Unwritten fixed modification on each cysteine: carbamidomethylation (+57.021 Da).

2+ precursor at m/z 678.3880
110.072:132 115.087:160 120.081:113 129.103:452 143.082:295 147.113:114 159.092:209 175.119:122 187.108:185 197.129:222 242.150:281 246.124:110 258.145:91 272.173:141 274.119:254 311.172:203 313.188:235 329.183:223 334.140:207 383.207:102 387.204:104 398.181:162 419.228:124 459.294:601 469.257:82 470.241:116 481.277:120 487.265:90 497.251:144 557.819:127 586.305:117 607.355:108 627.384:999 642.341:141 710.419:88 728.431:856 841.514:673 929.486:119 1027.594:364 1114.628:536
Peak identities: [(147.113, "y1 +K"), (459.294, "y4 +PSK"), (627.384, "y6 +PA"), (728.431, "y7 +T"), (841.514, "y8 +L"), (1027.594, "y9 +W"), (1114.628, "y10 +S"), (557.819, "y10++"), (607.355, "y11++ +V"), (143.082, "b2 +AA"), (242.150, "b3 +V"), (329.183, "b4 +S"), (129.103, "y1-H2O"), (710.419, "y7-H2O"), (311.172, "b4-H2O"), (497.251, "b5-H2O"), (115.087, "a2"), (187.108, "internal-VS"), (246.124, "internal-SW-CO"), (258.145, "internal-AVS"), (274.119, "internal-SW"), (313.188, "internal-PSK"), (387.204, "internal-SWL"), (481.277, "internal-PAPSK"), (159.092, "immonium W")]
Putative peptide: AAVSWLTPAPSKK, 0.99
Elemental formula: C63H102N16O17
Monoisotopic mass: 1354.7609 Da
Bonds covered: 8 of 12
Species: Homo sapiens
Neutral mass: 1354.761 Da

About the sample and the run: The specimen is from Homo sapiens. Protease used: trypsin. The peptide ions were fragmented by HCD.